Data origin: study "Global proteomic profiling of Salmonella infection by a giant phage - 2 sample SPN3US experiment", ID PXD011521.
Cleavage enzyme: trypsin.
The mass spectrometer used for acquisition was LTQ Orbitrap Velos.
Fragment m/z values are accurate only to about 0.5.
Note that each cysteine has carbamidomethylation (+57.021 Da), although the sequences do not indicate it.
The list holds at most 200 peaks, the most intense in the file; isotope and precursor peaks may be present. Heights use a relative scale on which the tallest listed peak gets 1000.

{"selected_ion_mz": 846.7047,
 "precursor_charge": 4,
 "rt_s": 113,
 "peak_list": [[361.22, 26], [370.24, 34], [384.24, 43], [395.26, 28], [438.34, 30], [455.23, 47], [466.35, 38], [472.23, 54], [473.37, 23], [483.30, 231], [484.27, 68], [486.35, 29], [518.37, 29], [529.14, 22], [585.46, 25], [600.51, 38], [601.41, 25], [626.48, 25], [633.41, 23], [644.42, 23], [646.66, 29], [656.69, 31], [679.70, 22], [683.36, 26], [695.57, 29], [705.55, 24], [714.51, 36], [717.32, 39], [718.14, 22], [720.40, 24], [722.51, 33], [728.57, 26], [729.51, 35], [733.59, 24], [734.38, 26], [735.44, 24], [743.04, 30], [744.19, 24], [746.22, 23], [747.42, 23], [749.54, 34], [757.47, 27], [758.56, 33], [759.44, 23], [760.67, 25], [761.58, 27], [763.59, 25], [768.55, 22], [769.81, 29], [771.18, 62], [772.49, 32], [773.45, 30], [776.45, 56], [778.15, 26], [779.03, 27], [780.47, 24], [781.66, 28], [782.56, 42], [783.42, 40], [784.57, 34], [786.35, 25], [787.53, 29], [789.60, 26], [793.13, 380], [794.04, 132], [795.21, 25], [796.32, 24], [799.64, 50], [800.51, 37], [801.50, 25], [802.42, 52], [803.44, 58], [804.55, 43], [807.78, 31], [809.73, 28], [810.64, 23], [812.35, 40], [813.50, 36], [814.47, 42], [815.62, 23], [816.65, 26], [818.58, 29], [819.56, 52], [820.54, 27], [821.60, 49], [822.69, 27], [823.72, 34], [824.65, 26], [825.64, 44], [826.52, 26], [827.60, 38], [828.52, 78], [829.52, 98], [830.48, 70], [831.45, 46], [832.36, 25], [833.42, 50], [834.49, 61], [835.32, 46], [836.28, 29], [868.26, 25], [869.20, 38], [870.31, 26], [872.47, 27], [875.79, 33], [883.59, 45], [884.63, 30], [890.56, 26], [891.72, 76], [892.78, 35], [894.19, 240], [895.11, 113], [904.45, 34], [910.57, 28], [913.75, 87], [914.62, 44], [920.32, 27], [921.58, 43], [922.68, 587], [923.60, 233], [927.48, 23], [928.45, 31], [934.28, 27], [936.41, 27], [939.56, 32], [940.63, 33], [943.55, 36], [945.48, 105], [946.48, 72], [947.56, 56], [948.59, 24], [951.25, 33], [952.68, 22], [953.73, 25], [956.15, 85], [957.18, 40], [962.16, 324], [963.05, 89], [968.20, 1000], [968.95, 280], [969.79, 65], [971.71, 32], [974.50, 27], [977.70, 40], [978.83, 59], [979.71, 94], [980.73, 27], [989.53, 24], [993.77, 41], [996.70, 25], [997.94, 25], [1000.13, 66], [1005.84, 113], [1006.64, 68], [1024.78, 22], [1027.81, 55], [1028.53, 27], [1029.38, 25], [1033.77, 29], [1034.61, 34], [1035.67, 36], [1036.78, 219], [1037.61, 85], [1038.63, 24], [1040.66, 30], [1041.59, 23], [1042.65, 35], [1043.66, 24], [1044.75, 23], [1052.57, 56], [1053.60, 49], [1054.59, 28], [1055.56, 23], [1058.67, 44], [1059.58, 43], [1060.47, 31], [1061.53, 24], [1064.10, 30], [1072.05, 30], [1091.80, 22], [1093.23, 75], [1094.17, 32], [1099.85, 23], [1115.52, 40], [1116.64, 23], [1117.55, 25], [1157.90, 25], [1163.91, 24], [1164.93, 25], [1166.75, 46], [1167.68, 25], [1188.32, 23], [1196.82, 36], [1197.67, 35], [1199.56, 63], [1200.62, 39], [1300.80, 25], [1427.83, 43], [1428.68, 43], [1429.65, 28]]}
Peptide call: VAAQIPNGSTLFIDIGTTPEAVAHALLGHSNLR
How sure: 0.90
Molecular formula: C150H243N43O46; Calculated mass: 3382.7997 Da; Precursor error: -3.0 ppm; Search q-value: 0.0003; Observed mass: 3382.790 Da
Ion assignments:
968.20  y28+++
922.68  y18++
793.13  y15++
962.16  y28-H2O+++
894.19  y17++
483.30  b5
1036.78  y20++
1005.84  y29+++
913.75  y18-H2O++
484.27  b5 iso1
1052.57  b11
1427.83  b14
1428.68  b14 iso1
370.24  b4
939.56  b10
683.36  y6